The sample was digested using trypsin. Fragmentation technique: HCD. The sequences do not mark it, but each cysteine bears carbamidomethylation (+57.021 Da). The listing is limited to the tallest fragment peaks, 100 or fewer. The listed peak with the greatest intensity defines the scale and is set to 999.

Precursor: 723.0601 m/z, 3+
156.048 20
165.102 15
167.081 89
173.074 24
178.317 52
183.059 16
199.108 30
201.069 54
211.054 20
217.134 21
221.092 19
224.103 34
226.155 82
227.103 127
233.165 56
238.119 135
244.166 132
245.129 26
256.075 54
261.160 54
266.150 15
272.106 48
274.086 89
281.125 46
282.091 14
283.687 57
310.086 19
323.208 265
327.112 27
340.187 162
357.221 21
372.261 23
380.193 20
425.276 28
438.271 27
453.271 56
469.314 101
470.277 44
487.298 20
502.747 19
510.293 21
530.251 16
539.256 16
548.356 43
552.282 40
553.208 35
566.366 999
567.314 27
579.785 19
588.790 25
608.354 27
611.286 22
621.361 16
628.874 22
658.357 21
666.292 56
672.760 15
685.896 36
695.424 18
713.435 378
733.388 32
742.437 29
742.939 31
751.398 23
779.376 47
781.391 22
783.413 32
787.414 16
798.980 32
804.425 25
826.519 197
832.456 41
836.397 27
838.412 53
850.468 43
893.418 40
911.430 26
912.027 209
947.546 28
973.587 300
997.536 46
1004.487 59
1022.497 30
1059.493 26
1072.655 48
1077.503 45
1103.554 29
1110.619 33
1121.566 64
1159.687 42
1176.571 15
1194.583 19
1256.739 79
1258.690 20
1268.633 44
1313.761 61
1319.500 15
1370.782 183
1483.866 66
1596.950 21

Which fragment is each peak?
199.108 int(PE-CO) | 217.134 int(FP-CO) | 226.155 y2-H2O | 227.103 int(PE) | 233.165 int(FL-CO) | 244.166 y2 | 245.129 int(FP) | 256.075 b2-H2O | 261.160 int(FL) | 274.086 b2 | 283.687 y5^2+ | 323.208 int(PPK) | 327.112 b3-H2O | 340.187 int(PEL) | 357.221 y6^2+ | 372.261 y3 | 453.271 int(PELL) | 469.314 y4 | 470.277 int(FPPK) | 487.298 y8^2+ | 510.293 int(PELLG) | 553.208 b5-H2O | 566.366 y5 | 567.314 int(PELLGG) | 608.354 y17^3+ | 628.874 y11^2+ | 666.292 b6-H2O | 685.896 y13^2+ | 713.435 y6 | 742.437 y14^2+ | 742.939 y14^2+ M+1 | 779.376 b7-H2O | 798.980 y15^2+ | 826.519 y7 | 836.397 b8-H2O | 893.418 b9-H2O | 911.430 b9 | 912.027 y17^2+ | 947.546 y18^2+ | 973.587 y8 | 1072.655 y9 | 1077.503 b11-H2O | 1159.687 y10 | 1176.571 b12-H2O | 1194.583 b12 | 1256.739 y11 | 1313.761 y12 | 1370.782 y13 | 1483.866 y14 | 1596.950 y15

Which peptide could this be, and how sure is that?
CP(+15.99)APELLGGPSVFLFPPKPK
Confidence: very likely
Lower-ranked matches: none